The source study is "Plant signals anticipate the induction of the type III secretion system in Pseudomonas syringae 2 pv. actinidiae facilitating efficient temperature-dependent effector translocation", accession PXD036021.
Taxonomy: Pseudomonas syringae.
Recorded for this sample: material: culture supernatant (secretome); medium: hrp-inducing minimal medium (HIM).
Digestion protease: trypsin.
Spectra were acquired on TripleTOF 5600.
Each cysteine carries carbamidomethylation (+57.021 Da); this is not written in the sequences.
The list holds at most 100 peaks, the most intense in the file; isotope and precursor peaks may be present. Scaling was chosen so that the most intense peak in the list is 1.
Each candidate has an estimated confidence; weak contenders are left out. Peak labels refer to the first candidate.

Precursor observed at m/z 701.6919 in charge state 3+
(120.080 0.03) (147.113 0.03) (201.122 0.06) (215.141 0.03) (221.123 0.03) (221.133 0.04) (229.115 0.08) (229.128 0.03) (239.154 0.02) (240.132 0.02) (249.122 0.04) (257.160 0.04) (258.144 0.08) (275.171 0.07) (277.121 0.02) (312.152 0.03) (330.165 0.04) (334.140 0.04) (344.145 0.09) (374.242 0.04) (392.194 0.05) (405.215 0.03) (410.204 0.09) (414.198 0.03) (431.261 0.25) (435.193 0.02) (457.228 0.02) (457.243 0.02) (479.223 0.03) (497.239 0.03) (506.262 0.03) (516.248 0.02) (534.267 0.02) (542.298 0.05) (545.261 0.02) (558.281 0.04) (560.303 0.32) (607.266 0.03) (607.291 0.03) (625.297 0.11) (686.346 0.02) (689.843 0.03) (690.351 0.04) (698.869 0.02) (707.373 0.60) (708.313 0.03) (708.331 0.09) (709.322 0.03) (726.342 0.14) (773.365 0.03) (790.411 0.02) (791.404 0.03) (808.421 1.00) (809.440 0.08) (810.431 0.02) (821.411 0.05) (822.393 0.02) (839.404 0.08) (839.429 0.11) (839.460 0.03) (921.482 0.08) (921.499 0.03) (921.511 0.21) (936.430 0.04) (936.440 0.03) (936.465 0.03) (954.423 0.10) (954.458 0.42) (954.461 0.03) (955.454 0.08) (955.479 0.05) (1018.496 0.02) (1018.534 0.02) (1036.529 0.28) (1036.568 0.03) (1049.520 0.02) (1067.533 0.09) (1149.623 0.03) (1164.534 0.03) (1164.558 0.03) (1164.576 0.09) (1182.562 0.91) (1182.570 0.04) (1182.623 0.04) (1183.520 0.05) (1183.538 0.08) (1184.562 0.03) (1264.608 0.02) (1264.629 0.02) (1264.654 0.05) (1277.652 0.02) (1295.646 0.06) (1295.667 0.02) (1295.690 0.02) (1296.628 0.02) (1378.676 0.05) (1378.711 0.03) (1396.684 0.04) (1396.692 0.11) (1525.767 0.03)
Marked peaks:
y1 +K 147.113
y2 +Q 275.171
y3 +V 374.242
y4 +G 431.261
y5 +E 560.303
y6 +F 707.373
y7 +T 808.421
y8 +I 921.499
y9 +D 1036.529
y10 +L 1149.623
y11 +D 1264.654
b5 410.204
b6 +S 497.239
b7 +Q 625.297
b8 +T 726.342
b9 +L 839.429
b10 +D 954.458
b11 +L 1067.533
b12 +D 1182.562
b13 +I 1295.646
b14 +T 1396.692
y2-H2O 257.160
y2-NH3 258.144
y5-H2O 542.298
y6-NH3 690.351
y7-H2O 790.411
y7-NH3 791.404
y9-H2O 1018.534
b5-H2O 392.194
b6-H2O 479.223
b7-H2O 607.291
b8-H2O 708.331
b8-NH3 709.322
b9-H2O 821.411
b9-NH3 822.393
b10-H2O 936.440
b11-H2O 1049.520
b12-H2O 1164.558
b13-H2O 1277.652
b14-H2O 1378.676
b15-H2O 1525.767
TL internal 215.141
TF internal 249.122
TLD internal 330.165
FEG internal 334.140
DLD internal 344.145
PTSQ internal 414.198
LDLD internal 457.228
F immonium 120.080
b10 isotope 955.454
Sequence: GPGPTSQTLDLDITFEGVQK [0.99]
Precursor mass error: +0.3 ppm | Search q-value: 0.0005 | Order taken from the database: G1-T5